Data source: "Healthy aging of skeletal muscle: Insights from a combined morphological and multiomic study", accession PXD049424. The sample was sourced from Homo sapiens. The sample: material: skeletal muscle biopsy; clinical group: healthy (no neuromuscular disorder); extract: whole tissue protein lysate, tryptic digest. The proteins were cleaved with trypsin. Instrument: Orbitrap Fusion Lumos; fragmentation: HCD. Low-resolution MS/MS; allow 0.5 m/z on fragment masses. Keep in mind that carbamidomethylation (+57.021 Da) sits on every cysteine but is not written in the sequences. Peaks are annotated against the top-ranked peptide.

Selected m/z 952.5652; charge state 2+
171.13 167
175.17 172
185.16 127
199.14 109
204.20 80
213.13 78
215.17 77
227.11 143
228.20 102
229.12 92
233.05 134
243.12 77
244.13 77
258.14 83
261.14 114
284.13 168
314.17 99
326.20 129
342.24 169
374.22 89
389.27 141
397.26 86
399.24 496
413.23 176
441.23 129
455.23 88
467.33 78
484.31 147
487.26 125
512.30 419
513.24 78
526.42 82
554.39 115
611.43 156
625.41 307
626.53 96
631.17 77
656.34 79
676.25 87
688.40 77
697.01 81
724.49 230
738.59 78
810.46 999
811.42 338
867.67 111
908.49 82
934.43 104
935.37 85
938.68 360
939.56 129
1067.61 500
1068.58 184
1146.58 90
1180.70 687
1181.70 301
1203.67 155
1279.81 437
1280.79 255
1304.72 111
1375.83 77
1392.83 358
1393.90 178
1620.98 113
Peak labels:
mz,ion
171.13,b2
175.17,y1
284.13,b3
399.24,b4
484.31,a5
512.30,b5
513.24,b5 isotope
625.41,b6
626.53,b6 isotope
656.34,y6
697.01,y13 2+
724.49,b7
810.46,y8
811.42,y8 isotope
867.67,y16 2+
938.68,y9
939.56,y9 isotope
1067.61,y10
1068.58,y10 isotope
1180.70,y11
1181.70,y11 isotope
1279.81,y12
1280.79,y12 isotope
1375.83,y13-NH3
1392.83,y13
1393.90,y13 isotope
1620.98,y15
Top candidate: AVIDILVIEKPGPPSSIR [99%]
Modified residues: none
Formula: C87H150N22O25
Calculated monoisotopic mass: 1903.1142 Da
Cleavages seen: 11 of 17
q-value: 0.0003
Stretches of unproven order: A1-V2, P11-G12, P13-I17